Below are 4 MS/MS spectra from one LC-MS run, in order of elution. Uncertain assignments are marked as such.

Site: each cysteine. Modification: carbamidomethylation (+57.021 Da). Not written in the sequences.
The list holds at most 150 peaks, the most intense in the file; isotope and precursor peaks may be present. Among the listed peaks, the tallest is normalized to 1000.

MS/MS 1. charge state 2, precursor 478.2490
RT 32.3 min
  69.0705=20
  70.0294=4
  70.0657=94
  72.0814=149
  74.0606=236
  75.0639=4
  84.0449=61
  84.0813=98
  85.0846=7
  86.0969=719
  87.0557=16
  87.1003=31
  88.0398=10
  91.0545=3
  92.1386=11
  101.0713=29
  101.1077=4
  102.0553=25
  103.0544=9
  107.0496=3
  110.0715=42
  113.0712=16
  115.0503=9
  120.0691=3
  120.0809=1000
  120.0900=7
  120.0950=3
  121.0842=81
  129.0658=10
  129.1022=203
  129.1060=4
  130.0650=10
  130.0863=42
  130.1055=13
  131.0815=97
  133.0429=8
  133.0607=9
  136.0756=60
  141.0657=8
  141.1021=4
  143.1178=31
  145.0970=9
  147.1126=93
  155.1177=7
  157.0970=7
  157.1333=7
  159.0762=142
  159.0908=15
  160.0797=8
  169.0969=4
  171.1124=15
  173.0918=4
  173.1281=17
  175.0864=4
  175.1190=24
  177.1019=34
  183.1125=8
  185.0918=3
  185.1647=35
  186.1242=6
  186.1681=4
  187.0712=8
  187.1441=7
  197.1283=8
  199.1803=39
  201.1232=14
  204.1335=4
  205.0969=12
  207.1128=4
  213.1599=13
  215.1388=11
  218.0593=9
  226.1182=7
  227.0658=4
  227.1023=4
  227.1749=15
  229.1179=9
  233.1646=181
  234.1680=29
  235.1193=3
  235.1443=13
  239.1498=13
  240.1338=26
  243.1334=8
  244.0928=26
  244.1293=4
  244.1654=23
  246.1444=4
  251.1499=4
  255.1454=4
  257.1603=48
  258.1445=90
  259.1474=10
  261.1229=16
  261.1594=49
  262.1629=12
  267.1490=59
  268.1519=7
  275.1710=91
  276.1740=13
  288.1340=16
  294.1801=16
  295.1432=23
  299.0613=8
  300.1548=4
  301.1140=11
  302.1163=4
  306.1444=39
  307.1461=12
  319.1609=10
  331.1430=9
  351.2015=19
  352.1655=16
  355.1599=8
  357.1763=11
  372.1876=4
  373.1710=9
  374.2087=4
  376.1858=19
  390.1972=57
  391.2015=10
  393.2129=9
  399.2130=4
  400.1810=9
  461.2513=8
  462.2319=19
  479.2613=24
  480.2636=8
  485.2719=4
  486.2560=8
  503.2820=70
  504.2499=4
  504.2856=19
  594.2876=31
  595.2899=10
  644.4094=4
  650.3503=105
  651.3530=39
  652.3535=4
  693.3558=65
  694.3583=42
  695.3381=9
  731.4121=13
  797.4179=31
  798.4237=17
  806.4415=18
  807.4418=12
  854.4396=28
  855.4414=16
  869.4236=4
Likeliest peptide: TGFFLDQK 99%
Formula: C45H66N10O13
Intensity explained: 75%
Cleavages seen: 7 of 7
Peak identities: a1+ 74.0606, a1+ iso1 75.0639, immonium Q-NH3 84.0449, immonium K-NH3 84.0813, immonium K-NH3 iso1 85.0846, immonium L/I 86.0969, immonium L/I iso1 87.1003, immonium D 88.0398, immonium Q 101.0713, immonium K 101.1077, immonium F 120.0809, immonium F iso1 121.0842, y1-H2O+ 129.1022, y1-NH3+ 130.0863, a2+ 131.0815, b2-H2O+ 141.0657, y1+ 147.1126, b2+ 159.0762, b2+ iso1 160.0797, internal-GF-CO 177.1019, internal-LD-CO 201.1232, internal-GF 205.0969, internal-LD 229.1179, internal-FL-CO 233.1646, internal-FL-CO iso1 234.1680, internal-DQ 244.0928, y2-H2O+ 257.1603, y2-NH3+ 258.1445, y2-NH3+ iso1 259.1474, internal-FL 261.1594, internal-FL iso1 262.1629, internal-FF-CO 267.1490, internal-FF-CO iso1 268.1519, y2+ 275.1710, y2+ iso1 276.1740, b3-H2O+ 288.1340, internal-FF 295.1432, b3+ 306.1444, b3+ iso1 307.1461, internal-GFF 352.1655, internal-LDQ 357.1763, y3-H2O+ 372.1876, y3-NH3+ 373.1710, internal-FLD 376.1858, y3+ 390.1972, y3+ iso1 391.2015, y6++ 399.2130, y4-H2O+ 485.2719, y4-NH3+ 486.2560, y4+ 503.2820, y4+ iso1 504.2856, y5+ 650.3503, y5+ iso1 651.3530, y5+ iso2 652.3535, y6+ 797.4179, y6+ iso1 798.4237, y7+ 854.4396, y7+ iso1 855.4414

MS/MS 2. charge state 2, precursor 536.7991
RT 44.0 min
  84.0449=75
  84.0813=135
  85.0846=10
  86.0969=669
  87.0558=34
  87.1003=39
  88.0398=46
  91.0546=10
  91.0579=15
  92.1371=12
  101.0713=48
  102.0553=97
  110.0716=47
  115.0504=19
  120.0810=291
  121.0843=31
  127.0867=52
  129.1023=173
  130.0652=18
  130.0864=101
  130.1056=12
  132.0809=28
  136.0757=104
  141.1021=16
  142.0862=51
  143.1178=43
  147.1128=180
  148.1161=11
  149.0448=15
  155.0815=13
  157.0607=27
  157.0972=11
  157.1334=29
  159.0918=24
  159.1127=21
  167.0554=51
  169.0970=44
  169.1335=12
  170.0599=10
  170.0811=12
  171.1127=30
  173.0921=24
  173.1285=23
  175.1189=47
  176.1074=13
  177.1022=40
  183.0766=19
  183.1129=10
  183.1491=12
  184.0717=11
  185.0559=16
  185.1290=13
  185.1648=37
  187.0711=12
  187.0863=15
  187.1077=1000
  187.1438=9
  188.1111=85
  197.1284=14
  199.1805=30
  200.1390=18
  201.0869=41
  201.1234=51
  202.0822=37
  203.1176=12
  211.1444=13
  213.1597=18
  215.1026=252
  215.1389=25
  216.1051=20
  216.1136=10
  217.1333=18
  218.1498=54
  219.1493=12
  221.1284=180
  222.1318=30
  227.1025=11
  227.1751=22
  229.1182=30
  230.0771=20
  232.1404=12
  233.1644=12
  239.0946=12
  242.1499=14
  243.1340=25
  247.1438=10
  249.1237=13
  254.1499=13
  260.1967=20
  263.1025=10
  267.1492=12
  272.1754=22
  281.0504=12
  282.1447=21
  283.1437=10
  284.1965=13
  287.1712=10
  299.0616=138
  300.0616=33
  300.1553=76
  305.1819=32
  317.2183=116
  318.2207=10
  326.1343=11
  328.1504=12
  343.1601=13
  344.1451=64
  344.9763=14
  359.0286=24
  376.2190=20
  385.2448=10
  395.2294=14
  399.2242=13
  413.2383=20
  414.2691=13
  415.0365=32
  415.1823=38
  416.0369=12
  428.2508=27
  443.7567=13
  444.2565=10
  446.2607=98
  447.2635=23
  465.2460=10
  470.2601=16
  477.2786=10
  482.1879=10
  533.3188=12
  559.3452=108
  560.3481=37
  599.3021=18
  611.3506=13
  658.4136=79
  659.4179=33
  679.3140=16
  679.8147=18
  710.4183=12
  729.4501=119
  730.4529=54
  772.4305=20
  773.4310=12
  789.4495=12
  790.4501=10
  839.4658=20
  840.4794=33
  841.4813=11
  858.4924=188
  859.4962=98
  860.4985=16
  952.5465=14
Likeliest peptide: DVEAVIEGLK 99%
Formula: C47H81N11O17
Intensity explained: 65%
Cleavages seen: 8 of 9
Protein: Dihydroorotase (pyrC, A3DE07)
Location: 284-293
Taxon: Acetivibrio thermocellus
Peak identities: immonium E-H2O 84.0449, immonium K-NH3 84.0813, immonium K-NH3 iso1 85.0846, immonium L/I 86.0969, immonium L/I iso1 87.1003, a1+ 88.0398, immonium E 102.0553, y1-H2O+ 129.1023, y1-NH3+ 130.0864, y1-H2O+ iso1 130.1056, internal-AV-CO 143.1178, y1+ 147.1128, y1+ iso1 148.1161, internal-AV 171.1127, internal-EA-CO 173.0921, internal-EA-H2O 183.0766, internal-VI-CO 185.1648, internal-EG 187.0711, a2+ 187.1077, a2+ iso1 188.1111, internal-EA 201.0869, internal-VE-CO 201.1234, internal-VI 213.1597, b2+ 215.1026, internal-IE-CO 215.1389, b2+ iso1 216.1051, internal-VE 229.1182, internal-IE 243.1340, y2+ 260.1967, internal-VEA-H2O 282.1447, internal-AVI 284.1965, internal-VEA 300.1553, y3+ 317.2183, y3+ iso1 318.2207, b3-H2O+ 326.1343, b3+ 344.1451, internal-VEAV 399.2242, internal-EAVI 413.2383, b4+ 415.1823, y4-H2O+ 428.2508, y4+ 446.2607, y4+ iso1 447.2635, y5+ 559.3452, y5+ iso1 560.3481, y6+ 658.4136, y6+ iso1 659.4179, y7+ 729.4501, y7+ iso1 730.4529, y8-H2O+ 840.4794, y8-H2O+ iso1 841.4813, y8+ 858.4924, y8+ iso1 859.4962, y8+ iso2 860.4985

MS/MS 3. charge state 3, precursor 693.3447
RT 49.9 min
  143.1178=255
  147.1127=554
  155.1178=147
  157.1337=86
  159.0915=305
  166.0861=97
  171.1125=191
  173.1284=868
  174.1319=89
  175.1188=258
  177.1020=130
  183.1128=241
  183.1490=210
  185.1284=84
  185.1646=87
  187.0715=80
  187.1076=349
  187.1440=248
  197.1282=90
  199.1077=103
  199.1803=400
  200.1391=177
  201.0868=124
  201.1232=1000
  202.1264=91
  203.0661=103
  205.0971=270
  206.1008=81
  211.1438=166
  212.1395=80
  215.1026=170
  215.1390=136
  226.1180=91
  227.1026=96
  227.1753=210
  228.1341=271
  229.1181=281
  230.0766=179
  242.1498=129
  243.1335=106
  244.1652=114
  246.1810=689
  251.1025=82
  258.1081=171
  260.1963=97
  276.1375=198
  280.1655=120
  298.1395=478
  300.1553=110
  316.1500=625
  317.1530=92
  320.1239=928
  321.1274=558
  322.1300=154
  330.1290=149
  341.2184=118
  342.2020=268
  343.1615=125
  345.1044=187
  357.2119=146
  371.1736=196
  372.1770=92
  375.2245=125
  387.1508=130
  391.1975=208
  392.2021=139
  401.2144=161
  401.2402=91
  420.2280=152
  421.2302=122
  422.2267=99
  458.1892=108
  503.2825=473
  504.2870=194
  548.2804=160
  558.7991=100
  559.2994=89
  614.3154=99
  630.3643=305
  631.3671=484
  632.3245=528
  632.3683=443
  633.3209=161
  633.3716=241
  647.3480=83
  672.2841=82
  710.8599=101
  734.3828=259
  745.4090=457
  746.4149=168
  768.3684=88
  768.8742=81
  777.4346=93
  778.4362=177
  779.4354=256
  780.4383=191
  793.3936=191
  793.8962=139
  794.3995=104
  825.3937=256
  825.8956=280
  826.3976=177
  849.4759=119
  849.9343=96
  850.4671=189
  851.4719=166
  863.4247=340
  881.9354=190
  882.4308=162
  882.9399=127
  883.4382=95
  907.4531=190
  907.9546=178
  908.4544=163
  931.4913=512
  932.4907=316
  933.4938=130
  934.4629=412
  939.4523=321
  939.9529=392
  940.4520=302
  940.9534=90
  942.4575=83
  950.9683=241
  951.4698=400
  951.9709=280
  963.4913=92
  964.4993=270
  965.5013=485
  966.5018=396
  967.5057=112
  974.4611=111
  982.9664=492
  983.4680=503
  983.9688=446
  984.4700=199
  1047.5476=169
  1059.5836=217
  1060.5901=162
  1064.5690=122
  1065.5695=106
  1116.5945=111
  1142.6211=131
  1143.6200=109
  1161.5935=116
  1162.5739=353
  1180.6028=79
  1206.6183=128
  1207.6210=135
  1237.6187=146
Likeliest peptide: LSDLNDDVM(ox)KWIEGAEVK 50% / ISDLNDDVM(ox)KWIEGAEVK 50%
The I/L forms fit the peaks equally well.
Peak identities, assuming the first: y1+ 147.1127, immonium W 159.0915, a2+ 173.1284, a2+ iso1 174.1319, b2-H2O+ 183.1128, b2+ 201.1232, b2+ iso1 202.1264, y2+ 246.1810, internal-EGA 258.1081, b3-H2O+ 298.1395, internal-IEG 300.1553, b3+ 316.1500, b3+ iso1 317.1530, internal-DDV 330.1290, internal-DLN 343.1615, internal-NDD 345.1044, y3-H2O+ 357.2119, y3+ 375.2245, internal-EGAE 387.1508, internal-DLND 458.1892, y5+ 503.2825, y5+ iso1 504.2870, y6-H2O+ 614.3154, y6+ 632.3245, y12++ 710.8599, y7+ 745.4090, y7+ iso1 746.4149, y13++ 768.3684, y13++ iso1 768.8742, y14-CH4SO++ 793.3936, y14-CH4SO++ iso1 793.8962, y14-CH4SO++ iso2 794.3995, y14++ 825.3937, y14++ iso1 825.8956, y14++ iso2 826.3976, y15-CH4SO++ 849.9343, y15++ 881.9354, y15++ iso1 882.4308, y15++ iso2 882.9399, y15++ iso3 883.4382, y16-CH4SO++ 907.4531, y16-CH4SO++ iso1 907.9546, y16-CH4SO++ iso2 908.4544, y8+ 931.4913, y8+ iso1 932.4907, y8+ iso2 933.4938, y16++ 939.4523, y16++ iso1 939.9529, y16++ iso2 940.4520, y16++ iso3 940.9534, y17-CH4SO++ 950.9683, y17-CH4SO++ iso1 951.4698, y17-CH4SO++ iso2 951.9709, y17-NH3++ 974.4611, y17++ 982.9664, y17++ iso1 983.4680, y17++ iso2 983.9688, y17++ iso3 984.4700, y9+ 1059.5836, y9+ iso1 1060.5901, y10-CH4SO+ 1142.6211, y10-CH4SO+ iso1 1143.6200, y10+ 1206.6183, y10+ iso1 1207.6210

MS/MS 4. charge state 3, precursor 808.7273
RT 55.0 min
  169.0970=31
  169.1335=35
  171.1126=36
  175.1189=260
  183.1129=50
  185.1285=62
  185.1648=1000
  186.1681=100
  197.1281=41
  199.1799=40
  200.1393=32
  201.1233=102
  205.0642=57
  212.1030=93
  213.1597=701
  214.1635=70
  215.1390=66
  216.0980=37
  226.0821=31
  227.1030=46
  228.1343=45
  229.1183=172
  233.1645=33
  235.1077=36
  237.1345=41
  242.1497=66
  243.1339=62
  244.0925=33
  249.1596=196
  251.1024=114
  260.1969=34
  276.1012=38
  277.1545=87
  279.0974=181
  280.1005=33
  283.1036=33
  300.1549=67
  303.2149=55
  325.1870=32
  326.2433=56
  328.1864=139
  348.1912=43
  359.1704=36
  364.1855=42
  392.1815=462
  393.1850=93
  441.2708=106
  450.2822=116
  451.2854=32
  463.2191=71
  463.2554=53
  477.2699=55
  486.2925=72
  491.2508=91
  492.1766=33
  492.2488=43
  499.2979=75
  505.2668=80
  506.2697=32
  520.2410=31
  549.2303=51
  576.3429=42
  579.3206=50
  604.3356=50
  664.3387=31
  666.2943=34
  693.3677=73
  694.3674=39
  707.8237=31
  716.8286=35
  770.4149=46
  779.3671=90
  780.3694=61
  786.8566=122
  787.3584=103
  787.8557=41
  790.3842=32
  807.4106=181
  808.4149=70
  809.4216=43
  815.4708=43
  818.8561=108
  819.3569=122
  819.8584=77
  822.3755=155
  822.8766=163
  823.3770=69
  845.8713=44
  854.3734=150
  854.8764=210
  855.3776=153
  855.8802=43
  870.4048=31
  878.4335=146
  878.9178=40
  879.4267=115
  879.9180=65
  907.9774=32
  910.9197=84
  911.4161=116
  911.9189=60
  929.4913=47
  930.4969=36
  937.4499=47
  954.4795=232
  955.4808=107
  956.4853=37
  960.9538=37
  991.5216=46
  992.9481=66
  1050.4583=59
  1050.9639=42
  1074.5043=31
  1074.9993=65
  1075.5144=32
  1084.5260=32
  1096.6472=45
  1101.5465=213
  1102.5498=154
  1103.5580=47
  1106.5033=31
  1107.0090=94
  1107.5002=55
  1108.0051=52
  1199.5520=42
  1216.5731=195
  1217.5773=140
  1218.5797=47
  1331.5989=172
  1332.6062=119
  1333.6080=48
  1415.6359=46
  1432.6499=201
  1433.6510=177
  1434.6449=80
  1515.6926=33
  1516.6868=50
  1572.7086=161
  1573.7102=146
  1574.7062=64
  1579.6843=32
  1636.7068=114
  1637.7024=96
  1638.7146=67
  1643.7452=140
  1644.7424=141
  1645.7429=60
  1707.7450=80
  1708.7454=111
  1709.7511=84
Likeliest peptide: IVLDYIAGM(ox)TDDFFNNEFKR 99%
Formula: C110H162N26O34S
Intensity explained: 78%
Cleavages seen: 17 of 19
Protein: Metal-dependent phosphohydrolase HD sub domain-containing protein (Cthe_2141, A3DHB6)
Location: 363-382
Taxon: Acetivibrio thermocellus
Peak identities: y1+ 175.1189, internal-IA 185.1285, a2+ 185.1648, a2+ iso1 186.1681, internal-LD-CO 201.1233, internal-GM(ox) 205.0642, b2+ 213.1597, b2+ iso1 214.1635, internal-NE-CO 216.0980, internal-NE-H2O 226.0821, internal-LD 229.1183, internal-IAG 242.1497, internal-NE 244.0925, internal-YI-CO 249.1596, internal-DY-CO 251.1024, internal-AGM(ox) 276.1012, internal-YI 277.1545, internal-DY 279.0974, internal-DY iso1 280.1005, y2+ 303.2149, b3+ 326.2433, internal-VLD 328.1864, internal-YIA 348.1912, internal-LDY 392.1815, internal-LDY iso1 393.1850, b4+ 441.2708, y3+ 450.2822, y3+ iso1 451.2854, internal-DYIA 463.2191, internal-VLDY 491.2508, internal-LDYI 505.2668, internal-LDYI iso1 506.2697, a5+ 576.3429, y4+ 579.3206, b5+ 604.3356, y5+ 693.3677, y5+ iso1 694.3674, y11-H2O++ 707.8237, y11++ 716.8286, y13-CH4SO++ 786.8566, y13-CH4SO++ iso1 787.3584, y13-CH4SO++ iso2 787.8557, y6-NH3+ 790.3842, y13++ 818.8561, y13++ iso1 819.3569, y13++ iso2 819.8584, y14-CH4SO++ 822.3755, y14-CH4SO++ iso1 822.8766, y14-CH4SO++ iso2 823.3770, y14++ 854.3734, y14++ iso1 854.8764, y14++ iso2 855.3776, y14++ iso3 855.8802, y15-CH4SO++ 878.9178, y15++ 910.9197, y15++ iso1 911.4161, y15++ iso2 911.9189, y7-NH3+ 937.4499, y7+ 954.4795, y7+ iso1 955.4808, y7+ iso2 956.4853, y18-CH4SO++ 1074.5043, y18-CH4SO++ iso1 1074.9993, y8-NH3+ 1084.5260, y8+ 1101.5465, y8+ iso1 1102.5498, y8+ iso2 1103.5580, y18++ 1106.5033, y9-NH3+ 1199.5520, y9+ 1216.5731, y9+ iso1 1217.5773, y9+ iso2 1218.5797, y10+ 1331.5989, y10+ iso1 1332.6062, y10+ iso2 1333.6080, y11+ 1432.6499, y11+ iso1 1433.6510, y11+ iso2 1434.6449, y12-CH4SO+ 1515.6926, y12-CH4SO+ iso1 1516.6868, y13-CH4SO+ 1572.7086, y13-CH4SO+ iso1 1573.7102, y13-CH4SO+ iso2 1574.7062, y12+ 1579.6843, y13+ 1636.7068, y13+ iso1 1637.7024, y13+ iso2 1638.7146, y14-CH4SO+ 1643.7452, y14-CH4SO+ iso1 1644.7424, y14-CH4SO+ iso2 1645.7429, y14+ 1707.7450, y14+ iso1 1708.7454, y14+ iso2 1709.7511

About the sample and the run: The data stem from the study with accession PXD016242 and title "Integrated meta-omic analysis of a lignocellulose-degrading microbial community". Sample conditions: organism: SEM1b microbial consortium (Ruminiclostridium thermocellum, Coprothermobacter proteolyticus, Methanothermobacter thermautotrophicus and others); material: cells from culture; medium: spruce cellulose medium; time: 23 h. The digestion used trypsin. The fragmentation method was HCD, and the measurements were made on Q Exactive.